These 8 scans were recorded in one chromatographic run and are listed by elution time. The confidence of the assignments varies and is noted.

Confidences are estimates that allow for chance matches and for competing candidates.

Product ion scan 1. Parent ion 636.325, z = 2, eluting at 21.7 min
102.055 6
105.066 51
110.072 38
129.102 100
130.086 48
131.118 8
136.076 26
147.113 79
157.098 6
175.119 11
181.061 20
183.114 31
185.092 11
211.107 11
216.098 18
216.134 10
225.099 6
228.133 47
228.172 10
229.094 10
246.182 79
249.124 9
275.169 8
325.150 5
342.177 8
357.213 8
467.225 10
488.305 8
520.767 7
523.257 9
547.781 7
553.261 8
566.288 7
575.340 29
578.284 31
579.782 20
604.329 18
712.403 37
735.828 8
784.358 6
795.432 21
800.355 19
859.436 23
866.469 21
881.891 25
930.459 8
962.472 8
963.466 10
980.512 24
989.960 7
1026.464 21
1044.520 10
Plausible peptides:
1. LNNAM(+15.99)H(+15.99)ALEVK [0.45]
2. other [0.55]
Neutral mass: 1270.635 Da
Explained peaks:
102.055 immonium E
110.072 immonium H
129.102 y1-H2O
130.086 y1-NH3
147.113 y1
211.107 b2-NH3
225.099 H(+15.99)A internal
228.133 b2
228.172 y2-H2O
229.094 NN internal
246.182 y2
325.150 b3-NH3
342.177 b3
357.213 y3-H2O
467.225 H(+15.99)ALE internal
488.305 y4
547.781 y10-CH4SO(2+)
579.782 y10(2+)
604.329 p-CH4SO(2+)
712.403 y6
795.432 y7-CH4SO
859.436 y7
866.469 y8-CH4SO
930.459 y8
962.472 b9-CH4SO
980.512 y9-CH4SO
1026.464 b9
1044.520 y9

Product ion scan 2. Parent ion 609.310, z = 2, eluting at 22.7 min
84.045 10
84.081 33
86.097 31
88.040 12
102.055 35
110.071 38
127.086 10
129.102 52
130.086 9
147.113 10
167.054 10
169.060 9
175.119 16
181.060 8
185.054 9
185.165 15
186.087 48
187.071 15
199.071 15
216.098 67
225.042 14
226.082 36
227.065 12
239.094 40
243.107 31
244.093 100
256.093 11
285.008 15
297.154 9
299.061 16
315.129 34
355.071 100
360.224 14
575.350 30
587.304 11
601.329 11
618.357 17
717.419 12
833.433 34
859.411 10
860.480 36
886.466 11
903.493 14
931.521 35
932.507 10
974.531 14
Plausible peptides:
1. NEAGEVSK(+43.01)NVK [0.90]
Monoisotopic mass: 1216.6048 Da
Intensity explained: 43%
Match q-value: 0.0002
Neutral mass: 1216.605 Da
Order not shown by the fragments: N1-E2, G4-E5, S7-K8, N9-V10
Explained peaks:
84.045 immonium E-H2O
84.081 immonium K-NH3
102.055 immonium E
129.102 y1-H2O
130.086 y1-NH3
147.113 y1
216.098 a2
226.082 b2-H2O
227.065 b2-NH3
244.093 b2
315.129 b3
360.224 y3
601.329 y5-NH3
618.357 y5
717.419 y6
886.466 y8-NH3
903.493 y8
974.531 y9

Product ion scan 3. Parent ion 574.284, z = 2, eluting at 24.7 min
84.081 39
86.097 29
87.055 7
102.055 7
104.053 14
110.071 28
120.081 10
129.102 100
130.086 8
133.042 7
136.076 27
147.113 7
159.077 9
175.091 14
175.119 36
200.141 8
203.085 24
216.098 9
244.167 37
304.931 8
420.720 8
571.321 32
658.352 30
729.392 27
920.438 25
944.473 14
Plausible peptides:
1. MASQASPGIER as its M+1 isotope [0.99]
Monoisotopic mass: 1145.5499 Da
Intensity explained: 45%
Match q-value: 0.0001
Neutral mass: 1146.553 Da (M+1 peak)
Order not shown by the fragments: M1-A2, S3-Q4, P7-E10
Explained peaks:
86.097 immonium L/I
102.055 immonium E
104.053 immonium M
159.077 AS internal
175.091 a2
175.119 y1
203.085 b2
216.098 SQ internal
420.720 y8-NH3(2+)
571.321 y5
658.352 y6
729.392 y7
944.473 y9

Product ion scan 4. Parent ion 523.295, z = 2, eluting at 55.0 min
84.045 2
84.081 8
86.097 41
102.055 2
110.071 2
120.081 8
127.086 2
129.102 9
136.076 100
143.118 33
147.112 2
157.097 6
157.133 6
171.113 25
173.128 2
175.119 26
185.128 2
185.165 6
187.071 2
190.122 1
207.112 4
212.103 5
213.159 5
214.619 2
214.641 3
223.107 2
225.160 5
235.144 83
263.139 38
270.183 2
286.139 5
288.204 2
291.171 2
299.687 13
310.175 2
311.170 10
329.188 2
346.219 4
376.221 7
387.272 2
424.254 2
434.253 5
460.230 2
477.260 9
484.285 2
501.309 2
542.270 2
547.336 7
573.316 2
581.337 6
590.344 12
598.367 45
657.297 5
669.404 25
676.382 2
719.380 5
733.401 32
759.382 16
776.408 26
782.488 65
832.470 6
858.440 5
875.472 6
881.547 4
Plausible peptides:
1. GLVGEIMK(+43.01)R [0.90]
Monoisotopic mass: 1044.5750 Da
Intensity explained: 28%
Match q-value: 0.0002
Organism: Dreissena polymorpha
Neutral mass: 1044.575 Da
Order not shown by the fragments: G1-L2
Explained peaks:
84.045 immonium E-H2O
86.097 immonium L/I
102.055 immonium E
143.118 a2
171.113 b2
175.119 y1
270.183 b3
286.139 VGE internal
346.219 y2
460.230 y3-NH3
477.260 y3
573.316 y4-NH3
590.344 y4
719.380 y5
759.382 y6-NH3
776.408 y6
875.472 y7

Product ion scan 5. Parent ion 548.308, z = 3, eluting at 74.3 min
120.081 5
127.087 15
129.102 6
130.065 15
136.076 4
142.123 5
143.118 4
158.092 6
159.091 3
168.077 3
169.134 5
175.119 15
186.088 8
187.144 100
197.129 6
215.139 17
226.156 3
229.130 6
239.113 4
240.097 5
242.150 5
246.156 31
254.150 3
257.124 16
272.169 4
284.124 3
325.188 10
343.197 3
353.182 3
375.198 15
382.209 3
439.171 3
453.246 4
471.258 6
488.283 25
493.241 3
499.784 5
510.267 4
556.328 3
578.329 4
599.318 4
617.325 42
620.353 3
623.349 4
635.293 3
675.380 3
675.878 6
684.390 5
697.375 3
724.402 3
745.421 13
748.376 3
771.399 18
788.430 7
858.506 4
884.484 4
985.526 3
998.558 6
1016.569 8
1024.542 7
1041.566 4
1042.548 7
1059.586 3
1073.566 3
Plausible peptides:
1. TIQGAIGTLK(+57.02)DIEAR [0.65]
2. TIQGAIGTLKD(+57.02)IEAR [0.05]
3. other [0.30]
Neutral mass: 1641.902 Da
Explained peaks (best match):
158.092 y1-NH3
175.119 y1
186.088 QG internal
187.144 a2
197.129 b2-H2O
215.139 b2
229.130 y2-NH3
242.150 IQ internal
246.156 y2
257.124 QGA internal
325.188 b3-H2O
343.197 b3
375.198 y3
382.209 b4-H2O
453.246 b5-H2O
471.258 b5
488.283 y4
578.329 b11(2+)
623.349 b7-H2O
724.402 b8-H2O
771.399 y6-NH3
788.430 y6
884.484 y7-NH3
985.526 y8-NH3
1041.566 y9-H2O
1042.548 y9-NH3
1059.586 y9

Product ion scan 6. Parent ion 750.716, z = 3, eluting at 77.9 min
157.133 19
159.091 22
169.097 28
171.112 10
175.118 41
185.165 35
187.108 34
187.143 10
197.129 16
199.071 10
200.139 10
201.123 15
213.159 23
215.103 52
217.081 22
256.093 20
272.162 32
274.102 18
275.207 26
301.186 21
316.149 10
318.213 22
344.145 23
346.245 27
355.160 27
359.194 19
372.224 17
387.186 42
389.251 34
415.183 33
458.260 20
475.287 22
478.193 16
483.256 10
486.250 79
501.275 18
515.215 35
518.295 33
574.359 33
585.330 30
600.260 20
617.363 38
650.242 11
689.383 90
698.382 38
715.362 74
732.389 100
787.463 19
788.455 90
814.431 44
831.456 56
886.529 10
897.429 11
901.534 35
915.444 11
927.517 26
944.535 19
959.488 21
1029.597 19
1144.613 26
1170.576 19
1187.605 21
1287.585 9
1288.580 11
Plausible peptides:
1. RFPTHC(+57.02)DDVAYVLLSLADR as its M+2 isotope [0.60]
2. other [0.40]
Neutral mass: 2249.126 Da (M+2 peak)
Explained peaks:
175.118 y1
515.215 b8(2+)
600.260 b10(2+)
787.463 y7
886.529 y8
915.444 y16-H2O(2+)

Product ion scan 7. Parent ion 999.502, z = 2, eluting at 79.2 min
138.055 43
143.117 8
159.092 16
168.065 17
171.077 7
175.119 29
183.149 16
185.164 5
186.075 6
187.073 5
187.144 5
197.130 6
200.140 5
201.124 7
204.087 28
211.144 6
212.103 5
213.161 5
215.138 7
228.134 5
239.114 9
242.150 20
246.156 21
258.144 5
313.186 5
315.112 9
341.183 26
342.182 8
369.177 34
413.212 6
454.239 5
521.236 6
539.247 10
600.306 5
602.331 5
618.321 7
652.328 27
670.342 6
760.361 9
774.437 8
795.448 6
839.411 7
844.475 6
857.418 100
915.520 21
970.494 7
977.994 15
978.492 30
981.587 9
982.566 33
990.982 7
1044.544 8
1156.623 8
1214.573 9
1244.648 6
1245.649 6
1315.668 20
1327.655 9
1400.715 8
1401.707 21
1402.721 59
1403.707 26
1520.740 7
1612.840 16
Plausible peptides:
1. VDGNPISADDVALLSAVDAR [0.90]
Monoisotopic mass: 1997.0065 Da
Intensity explained: 24%
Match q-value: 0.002
Organism: Dreissena polymorpha
Neutral mass: 1996.989 Da
Order not shown by the fragments: V1-N4, P5-I6, D9-V11, S15-D18
Explained peaks:
175.119 y1
246.156 y2
258.144 SAV internal
600.306 y6-H2O
618.321 y6
844.475 y8
915.520 y9
990.982 p-NH3(2+)
1244.648 y12
1245.649 y12+i
1315.668 y13
1402.721 y14
1520.740 b16-H2O
1612.840 y16

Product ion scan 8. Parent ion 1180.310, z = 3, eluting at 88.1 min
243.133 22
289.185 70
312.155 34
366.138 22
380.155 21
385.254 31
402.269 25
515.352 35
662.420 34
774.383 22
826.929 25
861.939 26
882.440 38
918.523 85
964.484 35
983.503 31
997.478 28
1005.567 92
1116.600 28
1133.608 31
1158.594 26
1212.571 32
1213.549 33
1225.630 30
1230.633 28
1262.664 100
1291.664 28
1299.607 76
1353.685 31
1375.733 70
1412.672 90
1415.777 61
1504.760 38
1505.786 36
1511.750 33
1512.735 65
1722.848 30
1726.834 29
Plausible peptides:
1. VVPVDTDFVGPHLLTTSAALEIEQSGQAFLLAAK as its M+1 isotope [0.60]
2. other [0.40]
Neutral mass: 3537.908 Da (M+1 peak)
Explained peaks:
289.185 y3
312.155 PVD internal
402.269 y4
515.352 y5
662.420 y6
1005.567 y10
1116.600 y11-NH3
1262.664 y12
1505.786 y29-H2O(2+)

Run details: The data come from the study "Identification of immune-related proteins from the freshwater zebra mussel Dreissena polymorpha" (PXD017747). Organism: Dreissena polymorpha. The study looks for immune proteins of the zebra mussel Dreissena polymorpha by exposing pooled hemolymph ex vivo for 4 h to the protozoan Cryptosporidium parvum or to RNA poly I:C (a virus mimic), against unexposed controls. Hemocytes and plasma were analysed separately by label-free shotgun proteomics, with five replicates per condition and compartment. Proteolytic enzyme: trypsin. What were the spectra measured on? Q Exactive HF.